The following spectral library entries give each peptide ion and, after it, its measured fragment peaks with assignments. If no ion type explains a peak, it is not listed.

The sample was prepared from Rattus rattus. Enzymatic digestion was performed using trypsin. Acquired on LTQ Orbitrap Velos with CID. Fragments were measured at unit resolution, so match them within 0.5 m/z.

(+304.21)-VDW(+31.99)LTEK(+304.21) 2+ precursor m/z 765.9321
1128.6	25 y6 isotope
1127.6	54 y6
1081.6	15 b6 isotope
1080.6	37 b6
1063.7	6 b6-H2O isotope
1062.6	13 b6-H2O
1013.6	28 y5 isotope
1012.6	58 y5
996.7	20 y5-NH3 isotope
995.6	47 y5-NH3
994.7	10 y5-H2O
951.6	12 b5
934.5	6 b5-H2O isotope
933.5	19 b5-H2O
851.6	8 b4 isotope
850.6	33 b4
822.5	13 a4
794.7	17 y4
738.5	13 b3 isotope
737.4	34 b3
709.5	9 a3
681.5	29 y3
580.4	12 y2
562.4	9 y2-H2O
520.3	16 b2 isotope
519.3	100 b2
452.4	7 y1 isotope
451.4	42 y1
404.4	48 b1
376.3	11 a1
Certainty: 90%